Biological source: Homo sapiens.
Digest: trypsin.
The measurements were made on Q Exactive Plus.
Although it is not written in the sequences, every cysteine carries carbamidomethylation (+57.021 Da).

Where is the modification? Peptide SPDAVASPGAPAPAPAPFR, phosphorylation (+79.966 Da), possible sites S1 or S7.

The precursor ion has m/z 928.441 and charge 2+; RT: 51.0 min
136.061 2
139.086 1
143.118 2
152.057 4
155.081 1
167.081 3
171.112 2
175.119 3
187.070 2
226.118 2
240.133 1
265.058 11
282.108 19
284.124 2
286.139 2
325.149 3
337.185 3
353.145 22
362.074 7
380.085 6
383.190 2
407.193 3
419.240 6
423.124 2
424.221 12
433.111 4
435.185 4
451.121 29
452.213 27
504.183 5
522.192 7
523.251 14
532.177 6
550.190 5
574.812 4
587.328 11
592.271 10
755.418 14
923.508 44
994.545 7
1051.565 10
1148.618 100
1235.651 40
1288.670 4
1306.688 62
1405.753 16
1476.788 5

Ion evidence (b4 at 451.121, y13 at 1235.651 and y14 at 1306.688) fits S1, not S7. The peptide is S(+79.97)PDAVASPGAPAPAPAPFR; the site is S1.

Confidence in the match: 0.99
Fragment annotation: {"y1": 175.119, "y3": 419.240, "y5": 587.328, "y7": 755.418, "y9": 923.508, "y10": 994.545, "y11": 1051.565, "y12": 1148.618, "y12^2": 574.812, "y13": 1235.651, "y14": 1306.688, "y15": 1405.753, "y16": 1476.788, "b2": 265.058, "b3": 380.085, "b4": 451.121, "b5": 550.190, "y14-18": 1288.670, "b2-98": 167.081, "b3-98": 282.108, "b3-18": 362.074, "b4-98": 353.145, "b4-18": 433.111, "b5-98": 452.213, "b5-18": 532.177, "b6-98": 523.251, "a4": 423.124, "a5": 522.192, "internal-AV-28": 143.118, "internal-PG": 155.081, "internal-AV": 171.112, "internal-DA": 187.070, "internal-PGA": 226.118, "internal-APA": 240.133, "internal-PDA": 284.124, "internal-DAV": 286.139, "internal-APAP": 337.185, "internal-PDAV": 383.190}